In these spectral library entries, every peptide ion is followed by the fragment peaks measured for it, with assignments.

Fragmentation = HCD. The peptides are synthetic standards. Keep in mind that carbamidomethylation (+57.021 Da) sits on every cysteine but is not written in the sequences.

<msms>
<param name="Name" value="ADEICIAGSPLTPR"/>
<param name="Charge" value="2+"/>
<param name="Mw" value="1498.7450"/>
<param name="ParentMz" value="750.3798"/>
<mz_array>1184.650 1071.563 1027.537 911.532 798.447 780.435 754.422 727.410 709.399 683.384 670.389 589.229 583.357 566.333 561.235 539.331 527.283 509.272 498.219 476.145 460.185 429.198 427.182 411.186 403.164 401.203 385.147 384.178 383.192 373.219 369.179 365.181 358.162 356.193 347.102 345.159 340.152 329.191 316.114 312.192 312.158 298.103 294.182 294.145 288.119 274.122 272.172 255.145 254.150 246.127 245.077 243.134 232.075 215.139 212.139 211.144 197.129 187.071 183.113 175.119 159.077 141.066 133.043 131.118</mz_array>
<intensity_array>0.05 0.56 0.06 0.42 1.00 0.05 0.08 0.69 0.04 0.06 0.13 0.07 0.37 0.06 0.03 0.04 0.04 0.04 0.06 0.10 0.03 0.14 0.03 0.04 0.04 0.09 0.10 0.06 0.10 0.10 0.04 0.03 0.09 0.08 0.09 0.12 0.03 0.04 0.85 0.08 0.05 0.06 0.04 0.04 0.07 0.28 0.40 0.22 0.04 0.34 0.23 0.06 0.04 0.08 0.04 0.05 0.08 0.70 0.04 0.11 0.13 0.08 0.12 0.03</intensity_array>
<label>"y11" "y10" "" "y9" "y8" "y8-H2O" "" "y7" "y7-H2O" "" "y6" "b5" "y5" "y5-NH3" "a5" "" "y10-H2O²⁺" "" "" "" "" "b4" "" "b4-H2O" "internal-EIC" "a4" "" "" "" "y3" "" "" "internal-DEI" "y3-NH3" "" "internal-CIA" "internal-DEI-H2O" "" "b3" "internal-PLT" "" "b3-H2O" "internal-PLT-H2O" "" "a3" "internal-IC" "y2" "y2-NH3" "" "internal-IC-CO" "internal-DE" "internal-EI" "" "internal-LT" "" "internal-PL" "internal-LT-H2O" "b2" "" "y1" "a2" "" "immonium C(cam)" ""</label>
</msms>
Confidence in the match: confident

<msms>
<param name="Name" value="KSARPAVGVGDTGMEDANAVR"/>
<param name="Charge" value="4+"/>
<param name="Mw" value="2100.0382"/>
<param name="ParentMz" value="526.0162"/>
<mz_array>910.478 905.410 866.513 809.380 791.368 774.374 767.461 757.348 756.362 712.329 710.426 700.375 645.331 627.328 626.340 598.823 589.821 561.310 549.273 530.305 519.787 470.233 462.276 459.267 442.244 436.186 433.767 419.766 419.239 405.196 384.233 345.225 274.188 267.109 261.123 256.092 249.097 240.134 239.113 233.128 226.118 221.102 201.124 199.071 185.164 175.119 173.128 173.092 171.112 169.097 159.077 158.092 157.097 155.081 147.112 143.117 141.102 136.076 133.043 130.086 129.102 120.081 113.070 110.071</mz_array>
<intensity_array>0.11 0.07 0.13 0.36 0.07 0.52 0.16 0.10 0.16 0.11 0.08 0.07 0.65 0.07 0.09 0.27 0.15 0.11 0.12 0.45 0.21 0.08 0.13 0.32 0.10 0.20 0.14 0.09 0.20 0.12 0.09 0.15 0.10 0.09 0.09 0.07 0.08 0.15 0.07 0.11 0.07 0.09 0.12 0.12 0.28 0.45 0.07 0.07 0.07 0.13 0.12 0.09 0.07 0.08 0.17 0.07 0.12 0.20 0.11 0.13 1.00 0.19 0.08 0.52</intensity_array>
<label>"" "y8" "b9" "" "" "y7" "b8" "y7-NH3" "y7-H2O" "" "b7" "" "y6" "" "" "b13²⁺" "b13-H2O²⁺" "b12-H2O²⁺" "" "y5" "b11²⁺" "" "b10²⁺" "y4" "y4-NH3" "" "b9²⁺" "" "" "" "b8²⁺" "y3" "y2" "" "" "" "" "" "" "" "" "" "" "" "" "y1" "" "" "internal-AV" "internal-PA" "internal-SA" "y1-NH3" "internal-VG" "" "" "internal-AV-CO" "internal-PA-CO" "" "" "" "internal-VG-CO" "" "" ""</label>
</msms>
Confidence in the match: confident